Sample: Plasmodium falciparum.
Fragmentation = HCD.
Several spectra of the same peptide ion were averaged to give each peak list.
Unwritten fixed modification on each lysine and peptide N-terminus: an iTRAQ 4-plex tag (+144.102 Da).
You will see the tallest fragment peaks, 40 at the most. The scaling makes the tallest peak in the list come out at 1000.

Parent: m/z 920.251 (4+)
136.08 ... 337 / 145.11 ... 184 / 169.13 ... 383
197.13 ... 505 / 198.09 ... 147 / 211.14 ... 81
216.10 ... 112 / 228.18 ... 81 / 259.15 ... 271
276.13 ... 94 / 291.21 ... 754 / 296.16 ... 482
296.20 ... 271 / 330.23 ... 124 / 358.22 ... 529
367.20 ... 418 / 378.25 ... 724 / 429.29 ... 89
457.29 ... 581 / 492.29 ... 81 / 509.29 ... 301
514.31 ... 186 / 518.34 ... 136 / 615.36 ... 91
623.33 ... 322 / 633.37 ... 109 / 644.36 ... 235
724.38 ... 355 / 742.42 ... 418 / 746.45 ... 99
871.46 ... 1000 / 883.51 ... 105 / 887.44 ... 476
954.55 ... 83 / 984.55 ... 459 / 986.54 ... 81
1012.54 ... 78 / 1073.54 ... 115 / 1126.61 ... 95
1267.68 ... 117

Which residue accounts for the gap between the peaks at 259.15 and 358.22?
A gap of 99.07 fits valine (V), residue mass 99.07.

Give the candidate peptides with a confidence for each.
NVVGEVEIPVVFQTPIRNDLIQSVYTNMSK
Confidence: 0.99

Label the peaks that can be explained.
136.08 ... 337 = imm(Y) / 145.11 ... 184 = cleaved tag / 169.13 ... 383 = int. PV-CO
197.13 ... 505 = int. PV / 198.09 ... 147 = int. QS-H2O / 211.14 ... 81 = int. IP
216.10 ... 112 = int. QS / 228.18 ... 81 = ? / 259.15 ... 271 = b1
276.13 ... 94 = int. FQ / 291.21 ... 754 = y1 / 296.16 ... 482 = ?
296.20 ... 271 = int. PVV / 330.23 ... 124 = a2 / 358.22 ... 529 = b2
367.20 ... 418 = ? / 378.25 ... 724 = y2 / 429.29 ... 89 = a3
457.29 ... 581 = b3 / 492.29 ... 81 = ? / 509.29 ... 301 = y3
514.31 ... 186 = b4 / 518.34 ... 136 = ? / 615.36 ... 91 = ?
623.33 ... 322 = y4 / 633.37 ... 109 = ? / 644.36 ... 235 = ?
724.38 ... 355 = y5 / 742.42 ... 418 = b6 / 746.45 ... 99 = ?
871.46 ... 1000 = b7 / 883.51 ... 105 = ? / 887.44 ... 476 = y6
954.55 ... 83 = ? / 984.55 ... 459 = b8 / 986.54 ... 81 = ?
1012.54 ... 78 = ? / 1073.54 ... 115 = y8 / 1126.61 ... 95 = ?
1267.68 ... 117 = ?

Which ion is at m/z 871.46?
That's b7 at m/z 871.46, in other words the first 7 residues (NVVGEVE), charge 1+.